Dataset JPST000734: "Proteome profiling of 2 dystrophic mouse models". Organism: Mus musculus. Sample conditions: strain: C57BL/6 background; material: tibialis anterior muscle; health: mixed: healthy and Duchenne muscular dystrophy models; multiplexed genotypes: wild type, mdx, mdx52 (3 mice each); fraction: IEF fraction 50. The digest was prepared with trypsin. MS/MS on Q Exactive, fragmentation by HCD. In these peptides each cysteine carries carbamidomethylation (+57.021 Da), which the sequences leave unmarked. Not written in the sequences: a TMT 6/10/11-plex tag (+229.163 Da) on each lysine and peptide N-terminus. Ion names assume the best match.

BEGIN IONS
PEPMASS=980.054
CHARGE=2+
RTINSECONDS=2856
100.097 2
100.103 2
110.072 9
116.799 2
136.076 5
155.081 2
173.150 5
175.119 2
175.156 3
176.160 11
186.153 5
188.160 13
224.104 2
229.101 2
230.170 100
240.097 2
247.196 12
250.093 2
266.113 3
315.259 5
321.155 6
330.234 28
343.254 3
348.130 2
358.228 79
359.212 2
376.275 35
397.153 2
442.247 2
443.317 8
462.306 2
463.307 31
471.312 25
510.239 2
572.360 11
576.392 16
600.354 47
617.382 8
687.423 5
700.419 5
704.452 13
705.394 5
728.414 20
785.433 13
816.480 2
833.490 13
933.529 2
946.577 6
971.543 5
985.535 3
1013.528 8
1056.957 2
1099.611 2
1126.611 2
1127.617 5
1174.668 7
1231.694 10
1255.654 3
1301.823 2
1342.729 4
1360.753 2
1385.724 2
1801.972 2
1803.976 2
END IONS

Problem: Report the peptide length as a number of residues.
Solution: 13 residues in total.

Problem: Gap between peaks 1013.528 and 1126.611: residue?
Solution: That is a gap of 113.083, so it matches leucine or isoleucine (L/I) (residue mass 113.084).

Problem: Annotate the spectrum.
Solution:
y1 +K: 376.28
y2 +S: 463.31
y3 +L: 576.39
y4 +Q: 704.45
y5 +E: 833.49
y6 +I: 946.58
y8 +PM: 1174.67
y9 +G: 1231.69
b1 +Q: 358.23
b2 +L: 471.31
b3 +E: 600.35
b4 +Q: 728.41
b5 +G: 785.43
b7 +PM: 1013.53
b8 +I: 1126.61
b9 +E: 1255.65
y4-NH3: 687.42
y10-NH3: 1342.73
a1: 330.23
a2: 443.32
a3: 572.36
a4: 700.42
a7: 985.54
precursor-NH3++: 971.54
internal GP: 155.08
internal PM: 229.10
intact tag: 230.17

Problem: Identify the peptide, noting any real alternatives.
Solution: QLEQGPMIEQLSK (99%)

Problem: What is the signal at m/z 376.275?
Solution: The peak at m/z 376.275 is assigned to y1, which represents the last residue (K), charge 1+.

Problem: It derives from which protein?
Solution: Large ribosomal subunit protein mL42 (Mrpl42, Q9CPV3), residues 102 to 114.